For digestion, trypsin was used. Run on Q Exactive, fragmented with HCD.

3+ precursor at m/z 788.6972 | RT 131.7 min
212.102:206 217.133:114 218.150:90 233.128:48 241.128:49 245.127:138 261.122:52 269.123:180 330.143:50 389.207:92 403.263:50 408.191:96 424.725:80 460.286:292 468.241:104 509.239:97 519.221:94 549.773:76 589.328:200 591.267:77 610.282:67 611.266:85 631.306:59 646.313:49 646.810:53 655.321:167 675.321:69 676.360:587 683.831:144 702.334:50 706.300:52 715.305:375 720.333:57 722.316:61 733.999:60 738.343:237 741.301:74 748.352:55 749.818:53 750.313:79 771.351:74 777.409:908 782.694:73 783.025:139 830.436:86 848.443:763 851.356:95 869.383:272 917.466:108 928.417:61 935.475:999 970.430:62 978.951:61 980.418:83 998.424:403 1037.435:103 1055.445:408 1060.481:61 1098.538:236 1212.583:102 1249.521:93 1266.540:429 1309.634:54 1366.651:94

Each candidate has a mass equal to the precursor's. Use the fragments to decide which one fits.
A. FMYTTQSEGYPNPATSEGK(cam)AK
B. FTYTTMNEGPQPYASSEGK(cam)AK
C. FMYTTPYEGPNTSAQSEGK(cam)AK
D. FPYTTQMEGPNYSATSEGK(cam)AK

The answer is D, FPYTTQMEGPNYSATSEGK(cam)AK. The b and y ion matches total 9 for A, 5 for B, 5 for C and 31 for D.

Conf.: 85%
Peak annotations: 218.150 is y2 | 403.263 is y3 | 460.286 is y4 | 589.328 is y5 | 676.360 is y6 | 777.409 is y7 | 389.207 is y7^2+ | 848.443 is y8 | 424.725 is y8^2+ | 935.475 is y9 | 468.241 is y9^2+ | 1098.538 is y10 | 549.773 is y10^2+ | 1212.583 is y11 | 1309.634 is y12 | 655.321 is y12^2+ | 1366.651 is y13 | 683.831 is y13^2+ | 748.352 is y14^2+ | 928.417 is y17^2+ | 978.951 is y18^2+ | 1060.481 is y19^2+ | 245.127 is b2 | 408.191 is b3 | 509.239 is b4 | 610.282 is b5 | 738.343 is b6 | 869.383 is b7 | 998.424 is b8 | 1055.445 is b9 | 1266.540 is b11 | 830.436 is y8-H2O | 917.466 is y9-H2O | 646.313 is y12-H2O^2+ | 646.810 is y12-NH3^2+ | 675.321 is y13-NH3^2+ | 970.430 is y18-NH3^2+ | 720.333 is b6-H2O | 980.418 is b8-H2O | 1037.435 is b9-H2O | 1249.521 is b11-NH3 | 217.133 is a2 | 782.694 is precursor-H2O^3+ | 783.025 is precursor-NH3^3+ | 212.102 is internal PN | 233.128 is internal PY-CO | 261.122 is internal PY | 269.123 is internal GPN | 722.316 is internal PYTTQM